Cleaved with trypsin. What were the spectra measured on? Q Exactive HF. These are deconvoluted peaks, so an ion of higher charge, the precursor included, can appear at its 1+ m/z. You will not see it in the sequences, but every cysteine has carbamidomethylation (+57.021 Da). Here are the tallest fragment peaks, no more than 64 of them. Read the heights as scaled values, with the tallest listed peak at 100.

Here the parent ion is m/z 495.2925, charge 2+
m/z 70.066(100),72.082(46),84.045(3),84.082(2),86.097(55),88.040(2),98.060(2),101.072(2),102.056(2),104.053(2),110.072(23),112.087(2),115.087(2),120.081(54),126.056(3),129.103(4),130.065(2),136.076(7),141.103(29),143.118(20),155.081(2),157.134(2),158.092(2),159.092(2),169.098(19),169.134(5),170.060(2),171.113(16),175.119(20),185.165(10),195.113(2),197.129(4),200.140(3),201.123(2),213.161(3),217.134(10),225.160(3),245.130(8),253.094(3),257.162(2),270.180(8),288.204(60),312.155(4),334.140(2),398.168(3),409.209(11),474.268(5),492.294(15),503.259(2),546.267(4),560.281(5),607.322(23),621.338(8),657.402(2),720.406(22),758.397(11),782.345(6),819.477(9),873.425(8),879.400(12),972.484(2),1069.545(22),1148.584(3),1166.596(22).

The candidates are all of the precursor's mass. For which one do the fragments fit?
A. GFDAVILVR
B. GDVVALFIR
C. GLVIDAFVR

C

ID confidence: 99%
Fragment annotation: 72.082 (imm. V); 86.097 (imm. L/I); 88.040 (imm. D); 112.087 (imm. R-NH3); 120.081 (imm. F); 143.118 (a2+); 158.092 (y1-NH3+); 171.113 (b2+); 175.119 (y1+); 257.162 (y2-NH3+); 270.180 (b3+); 334.140 (DAF internal); 492.294 (y4+); 607.322 (y5+); 720.406 (y6+); 819.477 (y7+)